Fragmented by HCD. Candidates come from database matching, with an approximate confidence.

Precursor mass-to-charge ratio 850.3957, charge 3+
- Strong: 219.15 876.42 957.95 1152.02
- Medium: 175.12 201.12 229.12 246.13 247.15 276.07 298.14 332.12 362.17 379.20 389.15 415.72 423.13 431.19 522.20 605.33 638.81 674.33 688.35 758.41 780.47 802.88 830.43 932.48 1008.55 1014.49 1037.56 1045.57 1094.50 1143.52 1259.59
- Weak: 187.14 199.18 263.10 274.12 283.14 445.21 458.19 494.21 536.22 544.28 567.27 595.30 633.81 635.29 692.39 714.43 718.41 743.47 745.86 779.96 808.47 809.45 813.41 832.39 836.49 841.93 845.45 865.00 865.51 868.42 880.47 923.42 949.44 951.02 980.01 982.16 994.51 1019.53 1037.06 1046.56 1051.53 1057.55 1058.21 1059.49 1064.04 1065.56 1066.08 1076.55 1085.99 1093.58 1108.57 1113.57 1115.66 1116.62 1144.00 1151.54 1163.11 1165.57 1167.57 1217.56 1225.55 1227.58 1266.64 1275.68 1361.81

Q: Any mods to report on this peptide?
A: Yes. Modification entry: carbamidomethylation on C4 and carbamidomethylation on C18.

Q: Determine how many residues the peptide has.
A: 20 residues.

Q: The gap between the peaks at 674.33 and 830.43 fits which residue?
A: The spacing comes out at 156.10. That corresponds to arginine (R), residue mass 156.10.

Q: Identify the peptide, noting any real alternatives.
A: VFDC(+57.02)IYFNDVSLMDRPLC(+57.02)ER (99%)

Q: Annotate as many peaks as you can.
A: y1 (175.12) | y5 (674.33) | y6 (830.43) | y6²⁺ (415.72) | y9²⁺ (595.30) | y10²⁺ (638.81) | y11²⁺ (688.35) | y12²⁺ (745.86) | y13²⁺ (802.88) | y14²⁺ (876.42) | y15²⁺ (957.95) | y16²⁺ (1014.49) | y17²⁺ (1094.50) | y18²⁺ (1152.02) | y19²⁺ (1225.55) | b2 (247.15) | b3 (362.17) | b4 (522.20) | b5 (635.29) | y6-NH3 (813.41) | y10-NH3 (1259.59) | y15-NH3²⁺ (949.44) | y17-NH3²⁺ (1085.99) | a2 (219.15) | a4 (494.21) | int SL (201.12) | int C(+57.02)I-CO (246.13) | int FD (263.10) | int C(+57.02)I (274.12) | int DC(+57.02) (276.07) | int DC(+57.02)I (389.15) | int FDC(+57.02) (423.13)

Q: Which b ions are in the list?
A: b2, b3, b4 and b5.

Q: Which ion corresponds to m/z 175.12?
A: That's y1 at m/z 175.12, in other words the last residue (R), charge 1+.

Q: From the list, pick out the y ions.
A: y1, y5, y6, y9, y10, y11, y12, y13, y14, y15, y16, y17, y18 and y19.

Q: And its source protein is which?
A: DNA ligase 3 (LIG3, P49916), residues 594 to 613.